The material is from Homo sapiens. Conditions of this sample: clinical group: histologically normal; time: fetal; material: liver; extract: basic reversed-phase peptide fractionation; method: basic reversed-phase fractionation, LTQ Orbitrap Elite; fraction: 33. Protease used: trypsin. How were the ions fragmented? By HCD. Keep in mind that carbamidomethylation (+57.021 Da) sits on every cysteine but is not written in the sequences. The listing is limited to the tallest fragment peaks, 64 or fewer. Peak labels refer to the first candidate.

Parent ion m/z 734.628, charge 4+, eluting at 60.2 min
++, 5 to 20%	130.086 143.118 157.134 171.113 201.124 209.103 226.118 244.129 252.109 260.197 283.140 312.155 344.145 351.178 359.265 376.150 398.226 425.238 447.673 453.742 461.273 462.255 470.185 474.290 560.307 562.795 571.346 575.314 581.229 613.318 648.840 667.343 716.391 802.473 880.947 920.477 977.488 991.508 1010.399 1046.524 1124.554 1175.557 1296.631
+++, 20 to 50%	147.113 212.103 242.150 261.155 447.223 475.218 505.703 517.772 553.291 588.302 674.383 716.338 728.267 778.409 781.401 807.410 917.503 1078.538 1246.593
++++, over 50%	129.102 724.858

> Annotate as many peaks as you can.
m/z 147.11: y1
m/z 261.16: y2
m/z 461.27: y4
m/z 575.31: y5
m/z 674.38: y6
m/z 802.47: y7
m/z 917.50: y8
m/z 588.30: y10++
m/z 453.74: b8++
m/z 517.77: b9++
m/z 553.29: b10++
m/z 667.34: b12++
m/z 724.86: b13++
m/z 781.40: b14++
m/z 880.95: b16++
m/z 129.10: y1-H2O
m/z 130.09: y1-NH3
m/z 244.13: y2-NH3
m/z 716.34: b13-NH3++
m/z 344.15: int(LDD)

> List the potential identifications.
1. KALQEAHQQALDDLQAEEDKVNSLNK | almost certain, 99%

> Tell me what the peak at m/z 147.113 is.
The peak at m/z 147.113 comes from y1, that is, the last residue (K), charge 1+.

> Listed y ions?
y1, y2, y4, y5, y6, y7, y8 and y10.

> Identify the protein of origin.
Myosin-3 (MYH3, P11055), residues 998 to 1023.